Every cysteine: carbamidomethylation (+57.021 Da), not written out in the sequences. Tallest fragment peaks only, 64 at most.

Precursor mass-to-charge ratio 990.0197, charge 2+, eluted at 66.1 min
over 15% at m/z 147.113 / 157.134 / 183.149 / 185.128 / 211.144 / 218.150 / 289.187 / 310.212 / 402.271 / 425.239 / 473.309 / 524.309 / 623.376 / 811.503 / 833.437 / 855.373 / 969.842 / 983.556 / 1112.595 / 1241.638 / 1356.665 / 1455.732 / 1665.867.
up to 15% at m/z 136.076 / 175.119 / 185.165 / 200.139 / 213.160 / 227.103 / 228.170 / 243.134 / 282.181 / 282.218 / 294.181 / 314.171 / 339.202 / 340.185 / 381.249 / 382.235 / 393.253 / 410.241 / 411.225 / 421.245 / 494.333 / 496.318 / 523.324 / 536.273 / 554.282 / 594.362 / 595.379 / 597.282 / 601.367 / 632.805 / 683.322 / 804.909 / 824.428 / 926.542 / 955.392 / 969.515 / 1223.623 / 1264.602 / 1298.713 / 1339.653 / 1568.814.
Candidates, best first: {"ALEPLVDEEGDPLQAIAAK": "very strong"}
Chemical formula: C87H143N21O31
Theoretical neutral mass: 1978.0259 Da
Error: -0.5 ppm
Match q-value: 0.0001
Precursor neutral mass: 1978.025 Da
Order taken from the database: A1-L2, G10-D11, P12-L13
Annotated peaks: y1 147.113, a2 157.134, int(PL-CO) 183.149, b2 185.128, int(LV-CO) 185.165, y2-H2O 200.139, int(PL) 211.144, int(LV) 213.160, y2 218.150, int(EP) 227.103, int(LE) 243.134, y3 289.187, int(PLV) 310.212, b3 314.171, int(PLQ) 339.202, int(LEP) 340.185, y4 402.271, int(PLQA) 410.241, b4 411.225, int(PLVD) 425.239, y5 473.309, int(PLQAI) 523.324, b5 524.309, int(PLVDE) 554.282, int(PLQAIA) 594.362, a6 595.379, y6 601.367, b6 623.376, int(PLVDEE) 683.322, y8 811.503, y16-H2O²⁺ 824.428, y16²⁺ 833.437, y10 983.556, y11 1112.595, y12-H2O 1223.623, y12 1241.638, y13 1356.665, y14 1455.732, y15 1568.814, y16 1665.867

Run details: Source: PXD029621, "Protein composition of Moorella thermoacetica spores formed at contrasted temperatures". Sample species: Moorella thermoacetica ATCC 39073. Sample details: strain: ATCC 39073; material: spores; treatment: sporulation at 55 °C; medium: meat liver agar; extract: total spore protein extract. Enzymatic digestion was performed using trypsin. Run on Exactive Plus, fragmented with HCD.